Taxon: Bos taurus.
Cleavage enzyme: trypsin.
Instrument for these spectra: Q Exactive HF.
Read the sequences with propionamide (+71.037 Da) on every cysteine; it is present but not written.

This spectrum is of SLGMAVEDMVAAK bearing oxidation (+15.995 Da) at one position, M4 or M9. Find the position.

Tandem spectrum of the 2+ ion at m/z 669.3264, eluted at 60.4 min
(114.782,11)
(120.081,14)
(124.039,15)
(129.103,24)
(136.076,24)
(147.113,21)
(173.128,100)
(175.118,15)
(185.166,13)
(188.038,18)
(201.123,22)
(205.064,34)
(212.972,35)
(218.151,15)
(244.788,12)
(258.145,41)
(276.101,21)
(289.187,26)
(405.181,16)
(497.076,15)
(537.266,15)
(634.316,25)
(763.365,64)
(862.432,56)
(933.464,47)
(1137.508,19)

The site of modification is M4; the peptide is SLGM[Oxidation]AVEDMVAAK. A fit to y7 at 763.365, y8 at 862.432 and y9 at 933.464 is obtained with M4 and not with M9.

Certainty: 99%
Peak annotations: 147.113 y1, 218.151 y2, 289.187 y3, 634.316 y6, 763.365 y7, 862.432 y8, 933.464 y9, 1137.508 y11, 201.123 b2, 258.145 b3, 405.181 b4, 129.103 y1-H2O, 173.128 a2, 205.064 internal-GM[Oxidation], 276.101 internal-GM[Oxidation]A